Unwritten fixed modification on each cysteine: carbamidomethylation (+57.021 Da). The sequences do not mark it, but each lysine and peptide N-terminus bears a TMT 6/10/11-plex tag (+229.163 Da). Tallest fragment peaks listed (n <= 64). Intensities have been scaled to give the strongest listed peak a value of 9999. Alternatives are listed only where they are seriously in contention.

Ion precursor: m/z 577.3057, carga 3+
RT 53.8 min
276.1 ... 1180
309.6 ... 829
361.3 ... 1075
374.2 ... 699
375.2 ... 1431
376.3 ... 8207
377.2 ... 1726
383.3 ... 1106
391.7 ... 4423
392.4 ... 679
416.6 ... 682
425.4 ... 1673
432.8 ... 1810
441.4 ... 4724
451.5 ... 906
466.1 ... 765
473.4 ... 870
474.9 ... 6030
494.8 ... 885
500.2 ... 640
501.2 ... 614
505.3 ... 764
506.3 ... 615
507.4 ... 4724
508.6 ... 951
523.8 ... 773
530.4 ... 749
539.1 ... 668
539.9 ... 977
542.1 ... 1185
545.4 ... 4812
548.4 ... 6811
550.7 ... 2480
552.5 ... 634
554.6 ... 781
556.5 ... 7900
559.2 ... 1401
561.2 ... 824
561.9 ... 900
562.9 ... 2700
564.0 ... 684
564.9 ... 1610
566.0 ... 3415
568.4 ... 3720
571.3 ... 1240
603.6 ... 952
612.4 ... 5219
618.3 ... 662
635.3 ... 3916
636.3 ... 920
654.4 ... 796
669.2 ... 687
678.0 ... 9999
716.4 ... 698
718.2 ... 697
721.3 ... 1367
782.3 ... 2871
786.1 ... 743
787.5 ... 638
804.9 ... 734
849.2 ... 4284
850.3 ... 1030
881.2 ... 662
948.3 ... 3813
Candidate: ETNFQVM(ox)QMK
Probability correct: 99%
Formula: C69[13C]8H126N16[15N]2O22S2 | Explained intensity: 56% | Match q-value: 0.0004 | Organism: Homo sapiens | Measured neutral mass: 1728.895 Da
Peak labels: 376.3 y1; 377.2 y1+i; 391.7 y4(2+); 425.4 b5(2+); 441.4 y5(2+); 474.9 b6(2+); 505.3 y6(2+); 507.4 y2; 548.4 b7(2+); 571.3 p-H2O(3+); 612.4 b8(2+); 618.3 y3-NH3; 635.3 y3; 636.3 y3+i; 678.0 b9(2+); 721.3 b4; 782.3 y4; 849.2 b5; 850.3 b5+i; 881.2 y5; 948.3 b6

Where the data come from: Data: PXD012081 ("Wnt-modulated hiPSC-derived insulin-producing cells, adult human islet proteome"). Organism(s): Homo sapiens. Conditions of this sample: run type: fraction series; material: hiPSC-derived pancreatic endocrine cells and adult pancreatic islets (mixed in TMT pool); extract: basic pH reversed-phase peptide fraction. Digestion protease: trypsin. Instrument and fragmentation method: Orbitrap Fusion, CID. The fragment scans are low resolution (about ±0.5 m/z).